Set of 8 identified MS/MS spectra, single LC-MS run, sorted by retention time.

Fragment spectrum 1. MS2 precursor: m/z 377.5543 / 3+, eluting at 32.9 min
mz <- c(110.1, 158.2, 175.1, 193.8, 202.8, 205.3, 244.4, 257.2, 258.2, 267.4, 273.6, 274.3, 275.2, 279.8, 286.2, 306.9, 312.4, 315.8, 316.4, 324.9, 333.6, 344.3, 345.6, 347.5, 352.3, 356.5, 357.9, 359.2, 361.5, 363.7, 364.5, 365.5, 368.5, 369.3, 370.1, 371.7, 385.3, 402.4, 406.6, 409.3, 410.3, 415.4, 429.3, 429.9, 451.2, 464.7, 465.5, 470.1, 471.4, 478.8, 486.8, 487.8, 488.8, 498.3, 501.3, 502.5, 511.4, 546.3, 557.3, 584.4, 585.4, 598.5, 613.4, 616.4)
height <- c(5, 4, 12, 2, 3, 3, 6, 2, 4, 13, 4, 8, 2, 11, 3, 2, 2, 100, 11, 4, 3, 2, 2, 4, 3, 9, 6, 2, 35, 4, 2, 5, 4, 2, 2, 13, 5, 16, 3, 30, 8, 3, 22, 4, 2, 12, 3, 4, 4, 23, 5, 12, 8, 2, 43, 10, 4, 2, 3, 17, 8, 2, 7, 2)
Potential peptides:
- (+229.16)-REDVQVR - firm
Elemental formula: C44[13C]4H84N15[15N]O15 | Theoretical neutral mass: 1129.6407 Da | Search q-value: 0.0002 | From protein: Hyaluronan/mRNA-binding protein domain-containing protein (PAPYR_10430, A0ABQ8U5Z8) | Species: Paratrimastix pyriformis | Observed mass: 1129.641 Da
Fragment annotation:
- 175.1: y1
- 274.3: y2
- 315.8: b3++
- 356.5: b4-H2O++
- 371.7: p-H2O+++
- 402.4: y3
- 429.3: b5++
- 478.8: b6++
- 501.3: y4
- 616.4: y5

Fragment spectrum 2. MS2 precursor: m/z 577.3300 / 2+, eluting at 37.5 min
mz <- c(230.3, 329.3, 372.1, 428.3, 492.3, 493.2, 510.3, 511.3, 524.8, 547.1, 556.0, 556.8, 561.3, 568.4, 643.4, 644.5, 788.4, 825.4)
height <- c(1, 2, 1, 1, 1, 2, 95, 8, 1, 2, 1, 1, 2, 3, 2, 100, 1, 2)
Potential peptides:
- (+229.16)-VVTDPHTR - good
Elemental formula: C47[13C]4H85N14[15N]O15 | Theoretical neutral mass: 1152.6454 Da | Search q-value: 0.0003 | From protein: RNA-binding protein (PAPYR_9754, A0ABQ8U7G9) | Species: Paratrimastix pyriformis | Observed mass: 1152.645 Da
Fragment annotation:
- 510.3: y4
- 568.4: p-H2O++
- 644.5: b4

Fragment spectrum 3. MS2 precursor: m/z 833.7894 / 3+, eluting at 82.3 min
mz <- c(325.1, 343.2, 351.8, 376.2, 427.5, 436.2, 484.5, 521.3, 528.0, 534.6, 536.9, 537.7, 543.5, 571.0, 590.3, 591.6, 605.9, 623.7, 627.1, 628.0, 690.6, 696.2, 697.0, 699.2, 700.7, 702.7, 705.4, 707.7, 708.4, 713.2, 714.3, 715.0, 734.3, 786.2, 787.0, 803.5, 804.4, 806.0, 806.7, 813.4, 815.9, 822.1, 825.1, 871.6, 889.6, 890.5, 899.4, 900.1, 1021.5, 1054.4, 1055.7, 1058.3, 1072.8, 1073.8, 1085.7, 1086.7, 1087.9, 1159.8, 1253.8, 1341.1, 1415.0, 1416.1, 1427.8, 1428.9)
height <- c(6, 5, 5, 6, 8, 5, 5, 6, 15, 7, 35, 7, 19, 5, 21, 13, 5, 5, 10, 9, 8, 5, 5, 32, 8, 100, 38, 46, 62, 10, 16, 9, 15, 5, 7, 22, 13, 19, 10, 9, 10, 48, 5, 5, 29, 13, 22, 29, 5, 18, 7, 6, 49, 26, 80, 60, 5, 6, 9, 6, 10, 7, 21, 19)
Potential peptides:
- (+229.16)-AM(+15.99)AAPTTPVPASSPTATPASAK(+229.16) - firm
Elemental formula: C103[13C]8H185N25[15N]2O35S | Theoretical neutral mass: 2498.3456 Da | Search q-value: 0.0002 | From protein: Nucleolar and coiled-body phosphoprotein 1 (PAPYR_858, A0ABQ8USZ7) | Species: Paratrimastix pyriformis | Observed mass: 2498.346 Da
Fragment annotation:
- 351.8: y5++
- 376.2: y1
- 534.6: y3
- 536.9: y9++
- 543.5: b9++
- 590.3: b4
- 699.2: y13-H2O++
- 702.7: y5
- 705.4: b13-H2O++
- 707.7: y13++
- 714.3: b13++
- 803.5: y6
- 804.4: y6 iso1
- 806.0: y15++
- 813.4: b15++
- 871.6: b7-H2O
- 889.6: b7
- 890.5: b7 iso1
- 899.4: b17++
- 1055.7: y9-NH3
- 1072.8: y9
- 1073.8: y9 iso1
- 1085.7: b9
- 1086.7: b9 iso1
- 1159.8: y10
- 1253.8: b11
- 1415.0: y13
- 1416.1: y13 iso1
- 1427.8: b13
- 1428.9: b13 iso1

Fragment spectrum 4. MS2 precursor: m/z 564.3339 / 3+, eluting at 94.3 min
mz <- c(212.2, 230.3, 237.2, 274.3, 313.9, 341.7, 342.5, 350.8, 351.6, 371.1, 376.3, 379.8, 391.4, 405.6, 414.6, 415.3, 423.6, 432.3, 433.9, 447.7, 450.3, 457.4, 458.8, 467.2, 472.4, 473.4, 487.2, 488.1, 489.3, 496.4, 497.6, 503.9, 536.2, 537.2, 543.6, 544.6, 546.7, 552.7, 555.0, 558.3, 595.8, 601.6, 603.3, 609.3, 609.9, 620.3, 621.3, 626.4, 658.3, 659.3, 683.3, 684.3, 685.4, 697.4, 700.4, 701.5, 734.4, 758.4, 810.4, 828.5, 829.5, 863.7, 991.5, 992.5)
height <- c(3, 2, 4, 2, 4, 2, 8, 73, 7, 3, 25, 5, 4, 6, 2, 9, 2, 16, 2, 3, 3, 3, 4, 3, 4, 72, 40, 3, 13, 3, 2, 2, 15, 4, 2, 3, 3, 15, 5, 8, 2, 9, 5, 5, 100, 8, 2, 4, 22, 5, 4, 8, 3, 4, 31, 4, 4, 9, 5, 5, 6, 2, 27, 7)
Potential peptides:
- (+229.16)-TNTLVAQNFPK(+229.16) - firm
Elemental formula: C71[13C]8H129N17[15N]2O21 | Theoretical neutral mass: 1689.9820 Da | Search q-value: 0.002 | From protein: Membrane carrier 4 (PAPYR_9238, M4QWA2) | Species: Paratrimastix pyriformis | Observed mass: 1689.980 Da
Fragment annotation:
- 376.3: y1
- 415.3: b6++
- 467.2: y6++
- 473.4: y2
- 536.2: b8++
- 603.3: y3-NH3
- 609.9: b9++
- 620.3: y3
- 621.3: y3 iso1
- 658.3: b10++
- 734.4: y4
- 758.4: b5
- 829.5: b6

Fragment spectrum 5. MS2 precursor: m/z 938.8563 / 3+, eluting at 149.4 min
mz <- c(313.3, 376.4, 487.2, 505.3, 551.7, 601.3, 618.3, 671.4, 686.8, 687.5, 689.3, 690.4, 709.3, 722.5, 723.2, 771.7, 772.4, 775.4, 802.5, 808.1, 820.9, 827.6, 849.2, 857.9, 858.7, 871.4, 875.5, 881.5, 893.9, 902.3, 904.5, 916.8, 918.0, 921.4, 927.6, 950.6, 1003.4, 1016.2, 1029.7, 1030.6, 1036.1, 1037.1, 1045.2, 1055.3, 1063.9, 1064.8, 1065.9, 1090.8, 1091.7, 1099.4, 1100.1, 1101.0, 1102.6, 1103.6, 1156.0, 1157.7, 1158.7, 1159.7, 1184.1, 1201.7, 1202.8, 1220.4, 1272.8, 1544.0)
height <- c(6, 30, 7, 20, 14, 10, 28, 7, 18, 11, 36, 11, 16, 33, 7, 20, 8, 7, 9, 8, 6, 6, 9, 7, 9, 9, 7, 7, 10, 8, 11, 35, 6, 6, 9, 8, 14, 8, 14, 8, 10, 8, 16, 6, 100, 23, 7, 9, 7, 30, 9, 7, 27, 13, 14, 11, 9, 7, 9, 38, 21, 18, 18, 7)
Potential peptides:
- (+229.16)-TLESDEVVVGGGAVDGALNIALEK(+229.16) - firm
Elemental formula: C117[13C]8H210N28[15N]2O42 | Theoretical neutral mass: 2813.5428 Da | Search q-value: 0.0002 | From protein: T-complex protein 1 subunit alpha (PAPYR_5916, A0ABQ8UGI0) | Species: Paratrimastix pyriformis | Observed mass: 2813.547 Da
Fragment annotation:
- 376.4: y1
- 487.2: y2-H2O
- 505.3: y2
- 618.3: y3
- 671.4: y4-H2O
- 686.8: b12++ or y11++
- 689.3: y4
- 690.4: y4 iso1
- 775.4: b5
- 802.5: y5
- 849.2: b16-H2O++
- 857.9: b16++
- 893.9: b17++
- 904.5: b6
- 916.8: y6
- 1003.4: b7
- 1029.7: y7
- 1030.6: y7 iso1
- 1063.9: b20++
- 1099.4: b21++
- 1102.6: b8
- 1103.6: b8 iso1
- 1156.0: b22++
- 1157.7: y9
- 1158.7: y9 iso1
- 1201.7: b9
- 1202.8: b9 iso1
- 1220.4: b23++
- 1272.8: y10

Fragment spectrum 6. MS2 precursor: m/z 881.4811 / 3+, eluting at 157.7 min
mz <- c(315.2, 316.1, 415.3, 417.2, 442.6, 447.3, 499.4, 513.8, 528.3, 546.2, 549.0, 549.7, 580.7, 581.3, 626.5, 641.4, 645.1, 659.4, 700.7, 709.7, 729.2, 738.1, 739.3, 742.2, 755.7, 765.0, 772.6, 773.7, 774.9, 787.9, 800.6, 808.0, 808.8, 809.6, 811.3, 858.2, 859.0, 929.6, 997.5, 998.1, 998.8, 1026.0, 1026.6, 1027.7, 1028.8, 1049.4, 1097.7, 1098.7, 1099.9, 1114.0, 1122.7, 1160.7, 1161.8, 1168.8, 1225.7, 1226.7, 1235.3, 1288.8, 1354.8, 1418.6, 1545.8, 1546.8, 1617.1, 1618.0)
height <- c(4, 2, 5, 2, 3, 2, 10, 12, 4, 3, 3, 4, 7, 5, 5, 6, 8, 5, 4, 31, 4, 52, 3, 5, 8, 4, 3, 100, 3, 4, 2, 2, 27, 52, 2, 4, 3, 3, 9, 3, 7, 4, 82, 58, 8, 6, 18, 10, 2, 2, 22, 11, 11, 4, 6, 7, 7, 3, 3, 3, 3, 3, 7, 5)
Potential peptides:
- (+229.16)-IVAIEELYQEGAAPAAQLEELR - firm
Elemental formula: C115[13C]4H193N28[15N]O38 | Theoretical neutral mass: 2641.4166 Da | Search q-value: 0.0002 | From protein: Alpha-actinin A (PAPYR_10900, A0ABQ8U4V7) | Species: Paratrimastix pyriformis | Observed mass: 2641.421 Da
Fragment annotation:
- 315.2: a1
- 417.2: y3
- 499.4: b7++
- 513.8: y9++
- 528.3: y4-H2O
- 626.5: b4
- 641.4: y5-H2O
- 645.1: b9++
- 659.4: y5
- 709.7: b10++
- 738.1: b11++
- 742.2: y14++
- 755.7: b5
- 773.7: b12++
- 808.8: b13++
- 929.6: y8
- 997.5: b7
- 1026.6: y9
- 1027.7: y9 iso1
- 1049.4: b18++
- 1097.7: y10
- 1098.7: y10 iso1
- 1160.7: b8
- 1168.8: y11
- 1225.7: y12
- 1288.8: b9
- 1354.8: y13
- 1545.8: b12
- 1546.8: b12 iso1
- 1617.1: b13
- 1618.0: b13 iso1

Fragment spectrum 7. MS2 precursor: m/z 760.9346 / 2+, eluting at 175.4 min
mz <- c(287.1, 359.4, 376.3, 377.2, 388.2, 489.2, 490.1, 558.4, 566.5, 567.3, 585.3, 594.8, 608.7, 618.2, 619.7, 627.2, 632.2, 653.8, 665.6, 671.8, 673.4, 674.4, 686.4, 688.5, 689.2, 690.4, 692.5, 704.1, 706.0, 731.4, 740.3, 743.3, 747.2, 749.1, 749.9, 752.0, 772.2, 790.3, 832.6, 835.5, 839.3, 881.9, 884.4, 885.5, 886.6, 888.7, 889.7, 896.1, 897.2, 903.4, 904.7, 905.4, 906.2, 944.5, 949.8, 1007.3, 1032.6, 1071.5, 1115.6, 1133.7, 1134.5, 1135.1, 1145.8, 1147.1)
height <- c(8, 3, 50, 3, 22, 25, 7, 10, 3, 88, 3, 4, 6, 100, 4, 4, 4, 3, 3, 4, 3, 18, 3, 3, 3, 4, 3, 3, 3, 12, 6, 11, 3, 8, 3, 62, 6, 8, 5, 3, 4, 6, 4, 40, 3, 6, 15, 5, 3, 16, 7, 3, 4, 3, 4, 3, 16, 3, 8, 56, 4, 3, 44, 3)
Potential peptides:
- (+42.01)-MITPFGTIEIK(+229.16) - firm
Elemental formula: C68[13C]4H118N13[15N]O19S | Theoretical neutral mass: 1519.8523 Da | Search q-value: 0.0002 | From protein: Actin binding protein (PAPYR_10646, A0ABQ8U8B9) | Species: Paratrimastix pyriformis | Observed mass: 1519.855 Da
Fragment annotation:
- 287.1: b2
- 359.4: y1-NH3
- 376.3: y1
- 377.2: y1 iso1
- 388.2: b3
- 489.2: y2
- 490.1: y2 iso1
- 558.4: y8-H2O++
- 567.3: y8++
- 618.2: y3 or y9++
- 632.2: b5
- 674.4: y10++
- 689.2: b6
- 731.4: y4
- 752.0: p-H2O++
- 790.3: b7
- 832.6: y5
- 885.5: b8-H2O
- 886.6: b8-H2O iso1
- 889.7: y6
- 903.4: b8
- 1032.6: b9
- 1115.6: y8-H2O
- 1133.7: y8
- 1145.8: b10

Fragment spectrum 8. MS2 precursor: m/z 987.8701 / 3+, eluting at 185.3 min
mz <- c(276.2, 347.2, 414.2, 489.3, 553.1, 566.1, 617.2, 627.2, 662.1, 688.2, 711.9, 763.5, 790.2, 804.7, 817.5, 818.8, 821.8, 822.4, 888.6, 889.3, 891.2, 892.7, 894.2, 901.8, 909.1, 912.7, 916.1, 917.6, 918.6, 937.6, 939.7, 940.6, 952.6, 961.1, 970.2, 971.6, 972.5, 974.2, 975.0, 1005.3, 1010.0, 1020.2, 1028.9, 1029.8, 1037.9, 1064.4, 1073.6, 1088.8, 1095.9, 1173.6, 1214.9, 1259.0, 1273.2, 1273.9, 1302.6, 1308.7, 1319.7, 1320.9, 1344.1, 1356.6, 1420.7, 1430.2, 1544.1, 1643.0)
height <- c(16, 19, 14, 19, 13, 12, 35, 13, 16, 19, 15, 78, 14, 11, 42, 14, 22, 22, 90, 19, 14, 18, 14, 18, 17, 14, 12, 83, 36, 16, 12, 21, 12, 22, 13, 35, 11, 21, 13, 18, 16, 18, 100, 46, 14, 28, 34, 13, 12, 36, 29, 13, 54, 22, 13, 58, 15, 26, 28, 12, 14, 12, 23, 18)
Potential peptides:
- (+229.16)-VLAAYGIPTVETVVC(+57.02)ATVAEAQAAATR - firm
Elemental formula: C127[13C]4H218N33[15N]O41S | Theoretical neutral mass: 2960.5844 Da | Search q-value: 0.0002 | From protein: Acetyl-CoA synthetase (PAPYR_6378, A0ABQ8UIG0) | Species: Paratrimastix pyriformis | Observed mass: 2960.588 Da
Fragment annotation:
- 276.2: y2
- 347.2: y3
- 489.3: y5
- 617.2: y6
- 763.5: b13-H2O++
- 804.7: b6
- 817.5: y8
- 822.4: b14++
- 888.6: y9
- 917.6: b7
- 918.6: b7 iso1
- 937.6: b16++
- 1028.9: b18-H2O++
- 1037.9: b18++
- 1064.4: b19-H2O++
- 1073.6: b19++
- 1088.8: y11
- 1173.6: b21++
- 1214.9: b10
- 1319.7: y13
- 1544.1: b13
- 1643.0: b14

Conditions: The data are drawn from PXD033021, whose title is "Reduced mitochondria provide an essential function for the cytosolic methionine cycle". The specimen is from Paratrimastix pyriformis. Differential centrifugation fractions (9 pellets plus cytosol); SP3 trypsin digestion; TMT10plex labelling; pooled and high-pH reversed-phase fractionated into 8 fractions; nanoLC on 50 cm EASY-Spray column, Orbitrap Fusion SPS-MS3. Experimental condition: material: cells; tmt channels: differential centrifugation subcellular fractions (LOPIT). Peptides were produced with trypsin as the protease. The spectra come from Orbitrap Fusion, and fragmentation was by CID. Expect fragment mass errors of up to 0.5 m/z.